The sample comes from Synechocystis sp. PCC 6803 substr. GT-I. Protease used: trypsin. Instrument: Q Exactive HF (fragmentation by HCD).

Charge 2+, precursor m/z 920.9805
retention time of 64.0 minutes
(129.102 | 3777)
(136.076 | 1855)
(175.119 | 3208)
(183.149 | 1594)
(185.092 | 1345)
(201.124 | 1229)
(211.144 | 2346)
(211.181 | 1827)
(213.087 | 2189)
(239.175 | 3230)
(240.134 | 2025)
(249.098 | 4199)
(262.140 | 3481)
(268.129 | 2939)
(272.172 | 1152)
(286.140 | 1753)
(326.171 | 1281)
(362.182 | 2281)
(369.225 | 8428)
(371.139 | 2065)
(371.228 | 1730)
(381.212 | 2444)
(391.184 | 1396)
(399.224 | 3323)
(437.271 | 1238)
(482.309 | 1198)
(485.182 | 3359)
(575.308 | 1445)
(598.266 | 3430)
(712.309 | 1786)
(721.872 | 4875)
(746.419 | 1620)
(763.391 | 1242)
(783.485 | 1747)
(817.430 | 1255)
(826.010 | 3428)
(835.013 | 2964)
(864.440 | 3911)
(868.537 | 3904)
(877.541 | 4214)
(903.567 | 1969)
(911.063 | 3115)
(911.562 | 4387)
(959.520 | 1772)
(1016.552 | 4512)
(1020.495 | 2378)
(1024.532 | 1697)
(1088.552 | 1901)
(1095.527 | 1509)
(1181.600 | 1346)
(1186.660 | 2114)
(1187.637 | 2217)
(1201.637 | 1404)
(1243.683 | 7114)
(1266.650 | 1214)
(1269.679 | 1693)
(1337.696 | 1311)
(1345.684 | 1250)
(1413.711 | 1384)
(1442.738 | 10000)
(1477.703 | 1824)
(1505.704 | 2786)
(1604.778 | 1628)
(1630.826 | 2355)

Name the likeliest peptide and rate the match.
- IPSTPGSLEAALEALEKD: 99%

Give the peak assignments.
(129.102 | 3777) unknown
(136.076 | 1855) unknown
(175.119 | 3208) unknown
(183.149 | 1594) a2
(185.092 | 1345) unknown
(201.124 | 1229) unknown
(211.144 | 2346) b2
(211.181 | 1827) unknown
(213.087 | 2189) unknown
(239.175 | 3230) unknown
(240.134 | 2025) unknown
(249.098 | 4199) unknown
(262.140 | 3481) y2
(268.129 | 2939) int(PST-H2O)
(272.172 | 1152) unknown
(286.140 | 1753) int(PST)
(326.171 | 1281) unknown
(362.182 | 2281) unknown
(369.225 | 8428) unknown
(371.139 | 2065) unknown
(371.228 | 1730) a4
(381.212 | 2444) b4-H2O
(391.184 | 1396) y3
(399.224 | 3323) b4
(437.271 | 1238) unknown
(482.309 | 1198) unknown
(485.182 | 3359) unknown
(575.308 | 1445) y5
(598.266 | 3430) unknown
(712.309 | 1786) unknown
(721.872 | 4875) y14²⁺
(746.419 | 1620) unknown
(763.391 | 1242) y15-H2O²⁺
(783.485 | 1747) unknown
(817.430 | 1255) y7
(826.010 | 3428) unknown
(835.013 | 2964) unknown
(864.440 | 3911) y17²⁺
(868.537 | 3904) unknown
(877.541 | 4214) unknown
(903.567 | 1969) unknown
(911.063 | 3115) unknown
(911.562 | 4387) unknown
(959.520 | 1772) unknown
(1016.552 | 4512) unknown
(1020.495 | 2378) unknown
(1024.532 | 1697) b11
(1088.552 | 1901) y10
(1095.527 | 1509) unknown
(1181.600 | 1346) unknown
(1186.660 | 2114) unknown
(1187.637 | 2217) unknown
(1201.637 | 1404) y11
(1243.683 | 7114) unknown
(1266.650 | 1214) b13
(1269.679 | 1693) unknown
(1337.696 | 1311) b14
(1345.684 | 1250) y13
(1413.711 | 1384) unknown
(1442.738 | 10000) y14
(1477.703 | 1824) unknown
(1505.704 | 2786) unknown
(1604.778 | 1628) unknown
(1630.826 | 2355) y16

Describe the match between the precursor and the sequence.
A theoretical m/z of 920.9806 puts the error at -0.1 ppm.

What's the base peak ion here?
m/z 1442.738 is labelled y14, which refers to the last 14 residues (PGSLEAALEALEKD), charge 1+.

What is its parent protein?
Glutamine synthetase (glnA, P77961), residues 411 to 428.

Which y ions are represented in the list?
y2, y3, y5, y7, y10, y11, y13, y14, y16 and y17.